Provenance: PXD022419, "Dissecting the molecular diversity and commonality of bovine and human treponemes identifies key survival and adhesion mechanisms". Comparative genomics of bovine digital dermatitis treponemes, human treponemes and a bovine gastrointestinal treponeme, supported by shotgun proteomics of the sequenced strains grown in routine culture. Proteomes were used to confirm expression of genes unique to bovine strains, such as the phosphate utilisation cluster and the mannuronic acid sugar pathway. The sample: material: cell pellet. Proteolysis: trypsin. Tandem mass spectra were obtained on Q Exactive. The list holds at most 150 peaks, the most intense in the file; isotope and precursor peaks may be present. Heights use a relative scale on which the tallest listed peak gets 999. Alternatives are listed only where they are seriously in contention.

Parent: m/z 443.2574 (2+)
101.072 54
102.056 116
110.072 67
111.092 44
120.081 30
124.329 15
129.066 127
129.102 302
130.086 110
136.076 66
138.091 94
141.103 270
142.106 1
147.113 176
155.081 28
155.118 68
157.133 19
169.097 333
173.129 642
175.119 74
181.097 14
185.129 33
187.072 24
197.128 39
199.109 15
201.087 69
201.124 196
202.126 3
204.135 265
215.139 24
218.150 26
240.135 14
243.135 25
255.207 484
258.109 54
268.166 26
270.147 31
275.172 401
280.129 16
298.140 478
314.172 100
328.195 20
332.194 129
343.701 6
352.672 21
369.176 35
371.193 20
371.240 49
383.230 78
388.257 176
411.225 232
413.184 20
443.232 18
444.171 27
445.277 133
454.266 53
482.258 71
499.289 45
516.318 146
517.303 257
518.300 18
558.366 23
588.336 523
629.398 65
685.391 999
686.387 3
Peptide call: VTPAELAGK - near certain
Modified residues: none | Formula: C39H68N10O13 | Precursor error: +4.0 ppm | Intensity explained: 72% | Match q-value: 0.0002 | Residues the ladder does not order: V1-T2
Peak identities: 147.113 = y1+ | 204.135 = y2+ | 275.172 = y3+ | 388.257 = y4+ | 517.303 = y5+ | 588.336 = y6+ | 685.391 = y7+ | 201.124 = b2+ | 129.102 = y1-H2O+ | 130.086 = y1-NH3+ | 499.289 = y5-H2O+ | 173.129 = a2+ | 141.103 = int(PA-CO) | 157.133 = int(LA-CO) | 169.097 = int(PA) | 181.097 = int(TP-H2O) | 185.129 = int(LA) | 199.109 = int(TP) | 201.087 = int(AE) | 215.139 = int(EL-CO) | 243.135 = int(EL) | 270.147 = int(TPA) | 280.129 = int(PAE-H2O) | 298.140 = int(PAE) | 314.172 = int(AEL) | 411.225 = int(PAEL) | 102.056 = immonium E | 142.106 = int(PA-CO) isotope | 202.126 = b2+ isotope
Probably mixed in: AGELALGGAK, charge 2, m/z 443.75; its peaks: 129.066 = b2+ | 218.150 = y2+ | 258.109 = b3+ | 332.194 = y4+ | 371.193 = b4+ | 445.277 = y5+ | 516.318 = y6+ | 629.398 = y7+